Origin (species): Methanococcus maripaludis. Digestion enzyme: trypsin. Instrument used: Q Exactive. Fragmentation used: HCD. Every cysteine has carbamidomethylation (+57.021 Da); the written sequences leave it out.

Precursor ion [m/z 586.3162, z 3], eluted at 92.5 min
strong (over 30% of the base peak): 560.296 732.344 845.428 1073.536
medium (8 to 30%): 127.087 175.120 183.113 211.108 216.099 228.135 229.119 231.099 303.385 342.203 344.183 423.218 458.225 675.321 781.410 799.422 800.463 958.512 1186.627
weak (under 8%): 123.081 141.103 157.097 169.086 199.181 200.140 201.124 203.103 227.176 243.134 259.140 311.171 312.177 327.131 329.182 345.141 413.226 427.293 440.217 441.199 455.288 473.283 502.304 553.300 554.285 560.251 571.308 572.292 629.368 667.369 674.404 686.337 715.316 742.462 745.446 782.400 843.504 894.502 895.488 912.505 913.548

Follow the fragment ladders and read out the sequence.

A neutral mass of 1755.927 Da follows from the precursor at m/z 586.3162 with charge 3+.

y ions: C-terminus first, starting mass water plus a proton (19.018):
y1 175.120: +156.102 = R
y2 312.177: +137.057 = H
y3 413.226: +101.049 = T
y4 560.296: +147.070 = F
y5 675.321: +115.025 = a gap consistent with D
y6 732.344: +57.023 = G
y7 845.428: +113.084 = L/I
y8 958.512: +113.084 = L/I
y9 1073.536: +115.024 = D
y10 1186.627: +113.091 = L/I
The last y ion falls 570.31 short of MH+, which corresponds to a gap of unknown composition

b ladder (N-terminus first), start = proton (1.007):
b2 228.135: +227.128 = maybe A + R, or L/I + N, or Q + V; order not shown
b3 329.182: +101.047 = T
b4 458.225: +129.043 = E
b5 571.308: +113.083 = L/I
b7 799.422: +228.114 = maybe D + L/I, or E + V; order not shown
b8 912.505: +113.083 = L/I

Partial sequence: [gap 227.128]TELLDLLG[gap 115.025]FTHR. Each L may be isoleucine.

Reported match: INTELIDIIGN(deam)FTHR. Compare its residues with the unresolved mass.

IN accounts for the 227.128 gap (calc. 227.127).
N(deam) accounts for the 115.025 gap (calc. 115.027).
Its calculated mass is 1755.916 Da, and the precursor gives 1755.927.

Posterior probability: 99%
Peak labels:
y1	175.120
LI-28 internal	199.181
a2	200.140
ID-28 internal	201.124
TE-28 internal	203.103
b2-17	211.108
NT internal	216.099
LI internal	227.176
b2	228.135
ID internal	229.119
TE internal	231.099
EL internal	243.134
b3-18	311.171
y2	312.177
NTE-18 internal	327.131
b3	329.182
LID internal	342.203
TEL internal	344.183
NTE internal	345.141
y3	413.226
y7^2+	423.218
b4-18	440.217
b4-17	441.199
LIDI internal	455.288
b4	458.225
b5-18	553.300
b5-17	554.285
y4	560.296
b5	571.308
b6-17	667.369
y5	675.321
y6-17	715.316
y6	732.344
b7-18	781.410
b7-17	782.400
b7	799.422
y7	845.428
b8-18	894.502
b8	912.505
y8	958.512
y9	1073.536
y10	1186.627